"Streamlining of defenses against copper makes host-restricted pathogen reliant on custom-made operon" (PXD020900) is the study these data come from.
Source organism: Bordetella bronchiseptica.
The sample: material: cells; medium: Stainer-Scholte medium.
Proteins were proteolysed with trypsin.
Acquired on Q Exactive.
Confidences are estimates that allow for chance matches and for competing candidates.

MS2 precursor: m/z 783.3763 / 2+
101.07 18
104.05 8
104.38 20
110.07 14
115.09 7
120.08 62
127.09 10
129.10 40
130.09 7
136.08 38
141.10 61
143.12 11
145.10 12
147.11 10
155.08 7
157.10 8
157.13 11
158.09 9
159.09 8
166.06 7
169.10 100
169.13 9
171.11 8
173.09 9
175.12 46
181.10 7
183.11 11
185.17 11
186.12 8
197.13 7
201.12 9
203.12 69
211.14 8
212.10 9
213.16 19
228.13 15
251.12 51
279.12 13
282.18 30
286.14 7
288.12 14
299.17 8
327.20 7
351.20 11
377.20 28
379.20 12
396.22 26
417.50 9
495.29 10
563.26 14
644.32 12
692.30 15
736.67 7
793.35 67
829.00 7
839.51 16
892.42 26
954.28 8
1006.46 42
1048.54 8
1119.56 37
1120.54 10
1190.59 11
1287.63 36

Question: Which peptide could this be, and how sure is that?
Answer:
- FMPALNVTEADMAR (99%)

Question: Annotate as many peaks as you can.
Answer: 793.35: y7; 120.08: imm. F; 251.12: a2; 175.12: y1; 1006.46: y9; 1119.56: y10; 1287.63: y12; 282.18: internal PAL; 377.20: y3; 396.22: internal PALN; 892.42: y8; 692.30: y6; 563.26: y5; 279.12: b2; 644.32: y12++; 1190.59: y11; 495.29: internal PALNV; 158.09: y1-NH3; 299.17: internal ALN; 104.05: imm. M; 327.20: internal LNV

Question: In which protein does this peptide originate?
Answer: Acetylornithine aminotransferase 2 (argD2, Q7WDN7), residues 369 to 382.

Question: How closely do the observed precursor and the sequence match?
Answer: Theory gives m/z 783.3762; the error is then +0.2 ppm.

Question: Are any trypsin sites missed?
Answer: Count: 0.